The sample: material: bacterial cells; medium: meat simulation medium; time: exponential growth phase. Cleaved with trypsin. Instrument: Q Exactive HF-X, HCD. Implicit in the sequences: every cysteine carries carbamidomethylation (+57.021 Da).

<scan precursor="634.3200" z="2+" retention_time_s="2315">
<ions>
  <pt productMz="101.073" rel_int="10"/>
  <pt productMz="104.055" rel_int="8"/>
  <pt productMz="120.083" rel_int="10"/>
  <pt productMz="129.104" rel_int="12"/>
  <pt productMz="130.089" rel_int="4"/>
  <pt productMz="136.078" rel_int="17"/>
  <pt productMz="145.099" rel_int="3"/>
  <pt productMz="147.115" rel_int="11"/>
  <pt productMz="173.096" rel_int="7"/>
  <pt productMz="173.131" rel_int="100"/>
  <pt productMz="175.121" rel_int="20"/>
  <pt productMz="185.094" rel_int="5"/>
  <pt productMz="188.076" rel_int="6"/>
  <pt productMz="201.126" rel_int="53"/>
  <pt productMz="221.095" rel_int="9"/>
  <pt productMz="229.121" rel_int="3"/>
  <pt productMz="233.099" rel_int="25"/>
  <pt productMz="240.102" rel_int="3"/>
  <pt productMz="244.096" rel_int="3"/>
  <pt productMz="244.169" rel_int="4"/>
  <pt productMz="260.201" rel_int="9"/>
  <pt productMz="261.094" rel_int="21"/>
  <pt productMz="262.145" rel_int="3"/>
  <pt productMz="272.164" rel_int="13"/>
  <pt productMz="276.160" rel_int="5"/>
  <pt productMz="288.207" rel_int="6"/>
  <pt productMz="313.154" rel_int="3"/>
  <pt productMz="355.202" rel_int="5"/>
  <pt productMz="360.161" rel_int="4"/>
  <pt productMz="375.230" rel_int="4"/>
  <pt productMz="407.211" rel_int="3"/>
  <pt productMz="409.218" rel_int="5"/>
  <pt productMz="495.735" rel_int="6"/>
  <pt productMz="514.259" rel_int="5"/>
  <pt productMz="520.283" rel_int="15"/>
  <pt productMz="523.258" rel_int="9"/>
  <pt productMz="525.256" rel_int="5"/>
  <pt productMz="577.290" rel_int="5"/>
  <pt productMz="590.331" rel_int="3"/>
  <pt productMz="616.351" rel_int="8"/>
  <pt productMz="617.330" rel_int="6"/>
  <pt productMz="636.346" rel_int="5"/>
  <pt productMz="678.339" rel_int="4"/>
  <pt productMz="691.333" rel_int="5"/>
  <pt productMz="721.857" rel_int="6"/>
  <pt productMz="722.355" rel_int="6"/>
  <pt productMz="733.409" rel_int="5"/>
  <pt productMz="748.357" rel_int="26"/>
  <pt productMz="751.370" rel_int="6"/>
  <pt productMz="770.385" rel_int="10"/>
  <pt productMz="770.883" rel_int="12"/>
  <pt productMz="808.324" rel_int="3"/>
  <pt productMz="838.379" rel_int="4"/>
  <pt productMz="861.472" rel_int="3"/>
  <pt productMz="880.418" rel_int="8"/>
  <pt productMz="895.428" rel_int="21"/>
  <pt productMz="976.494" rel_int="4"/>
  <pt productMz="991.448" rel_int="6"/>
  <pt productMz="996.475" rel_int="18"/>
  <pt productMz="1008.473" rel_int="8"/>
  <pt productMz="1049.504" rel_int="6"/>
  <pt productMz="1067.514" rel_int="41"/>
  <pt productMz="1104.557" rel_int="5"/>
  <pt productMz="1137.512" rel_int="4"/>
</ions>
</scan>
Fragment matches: y1 +K at 147.115, y2 +I at 260.201, y3 +D at 375.230, y5 +SD at 577.290, y6 +N at 691.333, y7 +G at 748.357, y8 +F at 895.428, y9 +T at 996.475, y10 +A at 1067.514, b2 +TV at 201.126, b3 +A at 272.164, b5 +TF at 520.283, y1-H2O at 129.104, y1-NH3 at 130.089, y10-H2O at 1049.504, y10-H2O²⁺ at 525.256, b4-H2O at 355.202, a2 at 173.131, a3 at 244.169, int. AT-CO at 145.099, int. AT at 173.096, int. DI at 229.121, immonium F at 120.083
Shortlist:
1) TVATFGNSDDIK, probability 99%
Modified residues: none
Molecular formula: C54H86N14O21
Theoretical neutral mass: 1266.6092 Da
Error: +12.8 ppm
Matched intensity: 56%
Neutral mass: 1266.625 Da